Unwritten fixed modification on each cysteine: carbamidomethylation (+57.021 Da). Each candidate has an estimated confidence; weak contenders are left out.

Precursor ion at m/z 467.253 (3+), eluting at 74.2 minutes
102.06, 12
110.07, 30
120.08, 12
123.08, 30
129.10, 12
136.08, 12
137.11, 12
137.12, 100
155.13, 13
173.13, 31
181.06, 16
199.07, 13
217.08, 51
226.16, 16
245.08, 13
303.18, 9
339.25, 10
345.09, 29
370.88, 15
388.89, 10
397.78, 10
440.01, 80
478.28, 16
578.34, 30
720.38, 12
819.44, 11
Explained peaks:
* 102.06 = E immonium
* 110.07 = H immonium
* 137.12 = y1-H2O
* 155.13 = y1
* 217.08 = a2
* 226.16 = y2
* 245.08 = b2
* 303.18 = y5²⁺
* 339.25 = y3
* 478.28 = y8²⁺
* 578.34 = y10²⁺
* 720.38 = y6
* 819.44 = y7
Peptide: DESLK[Label:13C(6)15N(2)]VDEHLAK[Label:13C(6)15N(2)]
Certainty: 0.99
Monoisotopic mass: 1398.7326 Da; Intensity explained: 53%; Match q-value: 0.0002; Protein: Annexin A3 (ANXA3, P12429); Observed mass: 1398.737 Da

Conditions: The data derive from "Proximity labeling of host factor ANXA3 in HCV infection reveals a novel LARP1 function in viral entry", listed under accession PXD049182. Experimental condition: organism: Homo sapiens; hepatitis C virus; strain: Huh7.5; material: cell lysate streptavidin pull-down; extract: biotinylated proteins, streptavidin enrichment, in-gel trypsin digest. Proteins were cut into peptides with trypsin. Fragment spectra were generated by HCD and measured on Q Exactive.